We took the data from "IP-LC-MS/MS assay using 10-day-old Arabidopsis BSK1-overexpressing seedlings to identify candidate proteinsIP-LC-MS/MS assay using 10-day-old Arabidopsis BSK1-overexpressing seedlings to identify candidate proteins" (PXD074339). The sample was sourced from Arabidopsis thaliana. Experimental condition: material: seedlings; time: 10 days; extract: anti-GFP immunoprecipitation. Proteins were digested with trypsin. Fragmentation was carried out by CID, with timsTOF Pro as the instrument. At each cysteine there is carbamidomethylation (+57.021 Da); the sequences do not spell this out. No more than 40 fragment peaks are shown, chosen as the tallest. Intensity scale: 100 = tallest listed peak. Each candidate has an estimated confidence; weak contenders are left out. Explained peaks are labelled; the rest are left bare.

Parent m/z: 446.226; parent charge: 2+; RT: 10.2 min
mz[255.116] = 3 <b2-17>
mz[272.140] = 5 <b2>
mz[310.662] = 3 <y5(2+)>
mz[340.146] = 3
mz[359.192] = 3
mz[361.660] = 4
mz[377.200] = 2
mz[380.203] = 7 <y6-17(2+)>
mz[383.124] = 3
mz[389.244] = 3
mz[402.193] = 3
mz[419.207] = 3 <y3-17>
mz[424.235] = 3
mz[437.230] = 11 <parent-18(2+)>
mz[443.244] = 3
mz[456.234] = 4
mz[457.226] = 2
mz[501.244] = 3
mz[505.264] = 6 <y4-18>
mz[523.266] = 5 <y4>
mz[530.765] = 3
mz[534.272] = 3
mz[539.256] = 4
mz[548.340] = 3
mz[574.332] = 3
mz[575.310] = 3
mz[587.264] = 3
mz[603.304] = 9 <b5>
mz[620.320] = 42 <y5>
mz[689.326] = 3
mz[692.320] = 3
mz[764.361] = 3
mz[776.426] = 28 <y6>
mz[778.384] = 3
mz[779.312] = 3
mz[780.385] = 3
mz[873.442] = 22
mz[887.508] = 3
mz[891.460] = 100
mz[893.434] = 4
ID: DRPSFNR
Assignment confidence: 0.85
Close rivals: none in contention
Mods: none | Theoretical neutral mass: 890.4359 Da | Explained intensity: 37% | Bond coverage: 4 of 6 | Order not shown by the fragments: S4-F5, N6-R7